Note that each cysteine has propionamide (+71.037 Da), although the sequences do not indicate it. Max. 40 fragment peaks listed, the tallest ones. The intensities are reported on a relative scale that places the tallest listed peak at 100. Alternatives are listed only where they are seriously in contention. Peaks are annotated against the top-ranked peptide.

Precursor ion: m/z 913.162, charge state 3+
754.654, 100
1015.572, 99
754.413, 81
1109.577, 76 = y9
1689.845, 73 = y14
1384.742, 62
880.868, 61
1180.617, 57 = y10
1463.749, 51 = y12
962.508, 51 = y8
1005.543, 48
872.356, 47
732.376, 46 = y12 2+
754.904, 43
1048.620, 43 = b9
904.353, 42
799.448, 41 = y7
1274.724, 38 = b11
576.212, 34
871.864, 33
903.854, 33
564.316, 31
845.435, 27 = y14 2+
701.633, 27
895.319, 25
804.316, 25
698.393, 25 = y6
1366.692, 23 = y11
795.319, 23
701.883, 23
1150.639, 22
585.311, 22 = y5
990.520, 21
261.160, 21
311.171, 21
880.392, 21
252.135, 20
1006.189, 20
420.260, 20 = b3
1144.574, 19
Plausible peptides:
1. KKYPGVIYVPEPWAFYTLHVSSR | high
Modifications: none; Calculated mass: 2736.4428 Da; Intensity explained: 37%; Bonds covered: 10 of 22; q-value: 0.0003; Stretches of unproven order: K1-Y3, P4-V9, P10-E11, H19-R23

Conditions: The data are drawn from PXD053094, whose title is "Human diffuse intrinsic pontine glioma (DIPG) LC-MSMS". Organism of origin: Homo sapiens. Proteins were subjected to digestion with trypsin. Spectra were acquired by HCD fragmentation; the instrument was Q Exactive HF.